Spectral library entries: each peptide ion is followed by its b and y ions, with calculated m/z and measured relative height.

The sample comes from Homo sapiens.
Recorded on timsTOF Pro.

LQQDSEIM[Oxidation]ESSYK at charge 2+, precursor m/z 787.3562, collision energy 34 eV
310.176	87	y2
370.208	45	b3
485.235	89	b4
572.267	55	b5
613.283	100	y5
701.310	78	b6
760.318	77	y6
961.430	48	b8
1002.445	71	y8
1089.477	64	y9
1090.472	78	b9
1332.562	51	y11

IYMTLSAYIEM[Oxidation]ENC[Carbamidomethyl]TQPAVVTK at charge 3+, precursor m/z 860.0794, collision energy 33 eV
277.155	98	b2
502.266	42	y9²⁺
509.243	38	b4
697.326	66	y12²⁺
761.847	100	y13²⁺
935.440	73	y16²⁺
943.459	54	b8
1003.524	21	y9
1035.498	87	y18²⁺
1151.542	81	y20²⁺
1185.586	11	b10

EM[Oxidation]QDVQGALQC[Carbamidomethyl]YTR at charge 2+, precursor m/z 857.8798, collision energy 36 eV
277.085	95	b2
405.144	40	b3
439.230	40	y3
520.171	100	b4
599.261	49	y4
619.239	57	b5
727.319	40	y5
747.298	52	b6
840.403	29	y6
875.356	40	b8
911.440	40	y7
968.462	55	y8
988.440	40	b9
1096.520	42	y9
1116.499	17	b10
1310.616	60	y11
1438.674	8	y12

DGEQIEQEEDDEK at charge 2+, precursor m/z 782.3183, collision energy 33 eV
276.155	72	y2
302.098	75	b3
391.182	64	y3
430.157	81	b4
506.209	84	y4
543.241	74	b5
635.252	51	y5
672.284	52	b6
764.294	100	y6
800.342	98	b7
892.353	58	y7
929.385	33	b8
1021.396	7	y8
1134.480	70	y9
1173.454	49	b10
1262.538	19	y10

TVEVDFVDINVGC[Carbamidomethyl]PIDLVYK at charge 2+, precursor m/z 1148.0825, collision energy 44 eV
310.176	21	y2
409.245	68	y3
429.234	38	b4
691.330	24	b6
790.398	40	b7
847.492	81	y7
1064.545	55	y9
1132.552	100	b10
1231.620	63	b11
1277.656	55	y11